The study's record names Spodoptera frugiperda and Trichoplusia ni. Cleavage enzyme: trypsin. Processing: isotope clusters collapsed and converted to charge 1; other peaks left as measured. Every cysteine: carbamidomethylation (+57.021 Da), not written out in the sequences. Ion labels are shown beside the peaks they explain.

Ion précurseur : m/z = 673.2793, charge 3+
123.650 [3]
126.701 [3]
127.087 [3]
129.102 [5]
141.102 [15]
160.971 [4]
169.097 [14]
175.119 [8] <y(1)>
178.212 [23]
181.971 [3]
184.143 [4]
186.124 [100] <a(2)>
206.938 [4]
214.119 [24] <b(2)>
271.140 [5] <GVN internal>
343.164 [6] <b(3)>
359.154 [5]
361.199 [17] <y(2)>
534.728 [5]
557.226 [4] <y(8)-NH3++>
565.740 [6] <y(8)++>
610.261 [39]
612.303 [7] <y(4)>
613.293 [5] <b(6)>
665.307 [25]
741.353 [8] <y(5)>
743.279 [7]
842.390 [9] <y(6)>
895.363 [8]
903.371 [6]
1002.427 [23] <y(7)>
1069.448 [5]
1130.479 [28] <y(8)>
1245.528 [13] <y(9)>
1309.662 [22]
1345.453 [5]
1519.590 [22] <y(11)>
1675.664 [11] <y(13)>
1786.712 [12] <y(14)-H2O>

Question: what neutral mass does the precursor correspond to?
The value is 2016.816 Da, the product of (m/z − 1.00728) and 3.

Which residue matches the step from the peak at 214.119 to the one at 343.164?
The spacing of 129.045 matches glutamate (E), whose residue mass is 129.043.

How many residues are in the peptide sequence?
16 residues long.

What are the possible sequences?
NVEGVNCDQCTENHWR - 99%

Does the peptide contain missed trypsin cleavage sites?
None.

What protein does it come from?
Laminin subunit beta-2 (LOC113508286, A0A7E5X3R8, Trichoplusia ni), residues 1063 to 1078.